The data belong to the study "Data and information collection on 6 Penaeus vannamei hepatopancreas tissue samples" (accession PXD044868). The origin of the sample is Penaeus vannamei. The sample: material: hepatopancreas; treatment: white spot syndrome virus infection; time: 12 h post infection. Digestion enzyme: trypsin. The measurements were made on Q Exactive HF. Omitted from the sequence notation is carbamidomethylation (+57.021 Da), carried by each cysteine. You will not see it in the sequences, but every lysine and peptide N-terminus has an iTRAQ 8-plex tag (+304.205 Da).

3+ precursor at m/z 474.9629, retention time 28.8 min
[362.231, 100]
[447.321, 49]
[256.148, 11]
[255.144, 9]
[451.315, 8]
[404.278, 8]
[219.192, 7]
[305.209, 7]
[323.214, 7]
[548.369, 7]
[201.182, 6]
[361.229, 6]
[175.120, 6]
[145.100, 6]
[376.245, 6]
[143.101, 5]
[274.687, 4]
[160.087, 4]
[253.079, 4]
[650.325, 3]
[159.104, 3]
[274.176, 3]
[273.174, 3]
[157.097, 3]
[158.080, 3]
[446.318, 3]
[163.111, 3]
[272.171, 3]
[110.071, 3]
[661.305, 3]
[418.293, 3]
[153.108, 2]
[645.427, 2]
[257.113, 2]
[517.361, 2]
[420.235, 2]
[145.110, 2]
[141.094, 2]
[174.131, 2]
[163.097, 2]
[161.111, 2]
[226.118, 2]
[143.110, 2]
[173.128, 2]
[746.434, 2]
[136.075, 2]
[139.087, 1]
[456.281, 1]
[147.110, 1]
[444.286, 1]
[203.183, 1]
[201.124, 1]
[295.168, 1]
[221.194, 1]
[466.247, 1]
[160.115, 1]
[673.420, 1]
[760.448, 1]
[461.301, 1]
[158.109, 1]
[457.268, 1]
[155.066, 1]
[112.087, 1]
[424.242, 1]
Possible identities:
* VLSSSPPK	90%
Mods: only the fixed ones | Elemental formula: C50[13C]14H111N15[15N]2O18 | Share of listed intensity explained: 13% | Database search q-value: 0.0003
Peak identities:
- 274.687: y2++
- 305.209: whole tag
- 323.214: y3++
- 404.278: b1+
- 451.315: y1+
- 517.361: b2+
- 548.369: y2+
- 673.420: b4-H2O+
- 760.448: b5-H2O+